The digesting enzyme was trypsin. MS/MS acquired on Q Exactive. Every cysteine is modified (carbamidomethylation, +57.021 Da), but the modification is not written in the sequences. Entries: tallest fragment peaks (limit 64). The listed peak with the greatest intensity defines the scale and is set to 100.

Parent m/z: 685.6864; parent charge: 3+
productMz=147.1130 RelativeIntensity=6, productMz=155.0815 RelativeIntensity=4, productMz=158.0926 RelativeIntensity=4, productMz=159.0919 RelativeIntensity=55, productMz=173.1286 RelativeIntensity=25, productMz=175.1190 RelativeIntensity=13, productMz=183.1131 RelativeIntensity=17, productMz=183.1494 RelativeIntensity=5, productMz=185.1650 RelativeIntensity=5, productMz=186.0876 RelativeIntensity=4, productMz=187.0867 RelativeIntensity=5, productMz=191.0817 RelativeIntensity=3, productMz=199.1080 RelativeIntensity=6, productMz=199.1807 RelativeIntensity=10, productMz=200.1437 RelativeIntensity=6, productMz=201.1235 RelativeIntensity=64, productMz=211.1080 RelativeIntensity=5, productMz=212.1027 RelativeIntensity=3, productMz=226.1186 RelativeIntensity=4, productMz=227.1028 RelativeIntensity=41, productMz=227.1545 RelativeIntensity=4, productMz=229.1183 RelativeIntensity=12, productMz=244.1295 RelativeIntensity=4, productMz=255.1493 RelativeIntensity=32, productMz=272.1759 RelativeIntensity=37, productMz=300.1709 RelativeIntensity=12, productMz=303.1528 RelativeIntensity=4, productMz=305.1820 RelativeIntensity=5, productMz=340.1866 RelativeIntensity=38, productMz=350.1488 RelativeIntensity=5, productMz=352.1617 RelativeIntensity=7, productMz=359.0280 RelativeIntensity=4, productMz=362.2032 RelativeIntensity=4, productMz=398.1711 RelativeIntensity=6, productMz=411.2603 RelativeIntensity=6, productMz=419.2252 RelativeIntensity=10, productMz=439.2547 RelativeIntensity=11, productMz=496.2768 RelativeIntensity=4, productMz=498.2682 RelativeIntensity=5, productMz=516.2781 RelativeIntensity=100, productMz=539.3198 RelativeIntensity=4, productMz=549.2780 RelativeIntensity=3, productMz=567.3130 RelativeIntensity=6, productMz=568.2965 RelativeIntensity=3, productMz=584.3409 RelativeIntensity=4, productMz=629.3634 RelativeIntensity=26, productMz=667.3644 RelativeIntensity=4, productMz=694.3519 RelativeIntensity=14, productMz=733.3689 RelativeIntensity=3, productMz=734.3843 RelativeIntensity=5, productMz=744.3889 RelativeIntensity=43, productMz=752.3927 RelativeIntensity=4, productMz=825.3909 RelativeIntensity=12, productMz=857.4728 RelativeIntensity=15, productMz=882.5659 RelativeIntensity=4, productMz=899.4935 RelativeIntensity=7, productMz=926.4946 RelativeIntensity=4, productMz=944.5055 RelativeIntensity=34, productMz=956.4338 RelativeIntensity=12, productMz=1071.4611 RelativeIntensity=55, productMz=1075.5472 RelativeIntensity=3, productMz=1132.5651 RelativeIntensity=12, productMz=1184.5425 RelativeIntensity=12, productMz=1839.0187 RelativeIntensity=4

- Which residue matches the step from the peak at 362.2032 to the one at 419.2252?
  The two peaks differ by 57.0220; this matches glycine (G), residue mass 57.0215.

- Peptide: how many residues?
  Number of residues: 21.

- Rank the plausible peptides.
  EVPELVGAQGMSIDLPGGGTK, confident, 98%

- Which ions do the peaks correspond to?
  * 516.28 = y6
* 201.12 = a2
* 744.39 = y8
* 227.10 = int(PE)
* 340.19 = int(PEL)
* 944.51 = y10
* 629.36 = y7
* 857.47 = y9
* 1132.57 = y12
* 229.12 = b2
* 439.25 = int(VPEL)
* 419.23 = y5
* 147.11 = y1
* 199.11 = int(PE-CO)
* 567.31 = int(PELVGA)
* 305.18 = y3
* 498.27 = y6-H2O
* 211.11 = b2-H2O
* 362.20 = y4
* 155.08 = int(PG)
* 667.36 = b6
* 496.28 = int(PELVG)
* 158.09 = int(QG-CO)
* 186.09 = int(QG)
* 926.49 = y10-H2O
* 212.10 = int(PGG)
* 1075.55 = y11
* 568.30 = b5

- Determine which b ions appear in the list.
  b2, b5 and b6.

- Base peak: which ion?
  m/z: 516.2781 | Ion: y6 | Description: the last 6 residues (PGGGTK), charge 1+